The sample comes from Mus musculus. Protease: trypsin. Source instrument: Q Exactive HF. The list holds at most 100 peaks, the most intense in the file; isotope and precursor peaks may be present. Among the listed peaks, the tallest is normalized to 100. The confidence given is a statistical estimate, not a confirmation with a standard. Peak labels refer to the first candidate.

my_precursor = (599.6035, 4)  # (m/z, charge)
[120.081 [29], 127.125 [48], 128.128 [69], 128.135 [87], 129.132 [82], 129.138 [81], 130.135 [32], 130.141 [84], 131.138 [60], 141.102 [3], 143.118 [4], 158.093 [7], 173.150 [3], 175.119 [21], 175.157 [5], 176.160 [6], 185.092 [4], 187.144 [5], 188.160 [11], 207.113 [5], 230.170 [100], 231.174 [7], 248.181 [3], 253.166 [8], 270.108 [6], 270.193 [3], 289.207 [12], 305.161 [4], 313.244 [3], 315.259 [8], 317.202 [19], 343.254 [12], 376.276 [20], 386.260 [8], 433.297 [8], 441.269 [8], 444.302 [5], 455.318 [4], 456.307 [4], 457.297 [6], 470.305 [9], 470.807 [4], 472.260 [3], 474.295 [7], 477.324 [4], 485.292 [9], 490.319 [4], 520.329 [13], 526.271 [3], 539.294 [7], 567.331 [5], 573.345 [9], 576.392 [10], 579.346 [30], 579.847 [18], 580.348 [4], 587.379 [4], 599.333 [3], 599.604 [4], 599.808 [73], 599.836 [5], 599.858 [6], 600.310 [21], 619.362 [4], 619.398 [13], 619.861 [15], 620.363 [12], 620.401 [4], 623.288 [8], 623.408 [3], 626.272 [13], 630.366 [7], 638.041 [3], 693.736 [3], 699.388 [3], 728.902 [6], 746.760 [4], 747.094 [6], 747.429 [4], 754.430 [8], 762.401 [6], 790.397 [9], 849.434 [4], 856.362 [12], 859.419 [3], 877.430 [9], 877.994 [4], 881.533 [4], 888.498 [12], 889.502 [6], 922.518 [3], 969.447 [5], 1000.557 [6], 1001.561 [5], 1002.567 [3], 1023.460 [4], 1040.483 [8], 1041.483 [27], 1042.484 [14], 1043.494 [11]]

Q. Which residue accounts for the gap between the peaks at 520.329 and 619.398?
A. Peak-to-peak difference 99.069; matches valine (V), residue mass 99.068.

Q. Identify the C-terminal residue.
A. K, that is, lysine.

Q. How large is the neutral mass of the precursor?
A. The neutral mass is 2394.385 Da, from (m/z − 1.00728) × 4.

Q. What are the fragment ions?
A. 376.276 -> y1, 433.297 -> y2, 520.329 -> y3, 619.398 -> y4, 888.498 -> y7, 579.346 -> y9(2+), 728.902 -> y12(2+), 693.736 -> y16(3+), 317.202 -> b1, 485.292 -> b3, 470.305 -> b5(2+), 619.861 -> b8(2+), 289.207 -> a1, 386.260 -> a2, 457.297 -> a3, 599.604 -> precursor(4+), 270.108 -> internal PGD, 623.408 -> internal PAPK[+229.1629], 754.430 -> internal PK[+229.1629]PSD, 230.170 -> tag ion, 127.125 -> tag reporter, 128.128 -> tag reporter, 128.135 -> tag reporter, 129.132 -> tag reporter, 129.138 -> tag reporter, 130.135 -> tag reporter, 130.141 -> tag reporter, 131.138 -> tag reporter, 231.174 -> tag ion+i, 470.807 -> b5(2+)+i, 579.847 -> y9(2+)+i, 580.348 -> y9(2+)+2i, 599.858 -> precursor(4+)+i, 620.363 -> b8(2+)+i, 620.401 -> y4+i, 889.502 -> y7+i

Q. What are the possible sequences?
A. [+229.1629]-SPAPK[+229.1629]PSDLRPGDVSGK[+229.1629]
Probability correct: 0.99
Other candidates: -